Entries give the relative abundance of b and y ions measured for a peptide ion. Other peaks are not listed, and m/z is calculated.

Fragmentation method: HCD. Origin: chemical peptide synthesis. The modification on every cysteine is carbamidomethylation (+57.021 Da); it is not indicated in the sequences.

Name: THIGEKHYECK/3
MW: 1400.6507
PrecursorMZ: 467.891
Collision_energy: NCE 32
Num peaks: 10
147.11 38 y1
239.11 100 b2
307.14 42 y2
352.20 21 b3
368.66 21 y5^2
525.74 42 y8^2
582.28 76 y9^2
599.25 41 y4
650.81 15 y10^2
736.31 27 y5

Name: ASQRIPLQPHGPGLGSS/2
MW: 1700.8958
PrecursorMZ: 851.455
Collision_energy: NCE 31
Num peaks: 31
287.14 1 b3
363.19 3 y4
420.21 2 y5
443.24 22 b4
447.76 3 b8^2
496.29 2 b9^2
517.26 34 y6
556.32 24 b5
564.82 8 b10^2
574.28 43 y7
593.33 12 b11^2
630.34 4 y13^2
641.85 2 b12^2
653.37 2 b6
670.37 20 b13^2
708.39 1 y14^2
711.34 15 y8
726.91 23 b14^2
755.42 14 b15^2
766.46 15 b7
798.93 8 b16^2
808.39 57 y9
815.94 3 y16^2
894.52 100 b8
936.45 2 y10
991.57 4 b9
1049.54 1 y11
1128.63 55 b10
1146.59 22 y12
1185.65 27 b11
1259.67 3 y13

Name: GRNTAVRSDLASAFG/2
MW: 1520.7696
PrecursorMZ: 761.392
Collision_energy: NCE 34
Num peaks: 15
214.13 9 b2
223.11 29 y2
328.17 6 b3
378.22 7 b7^2
479.25 100 b9^2
535.79 6 b10^2
571.31 6 b11^2
599.33 8 b6
614.82 6 b12^2
650.34 17 b13^2
723.88 12 b14^2
732.88 7 y14^2
1022.53 5 y10
1194.61 11 y12
1308.65 13 y13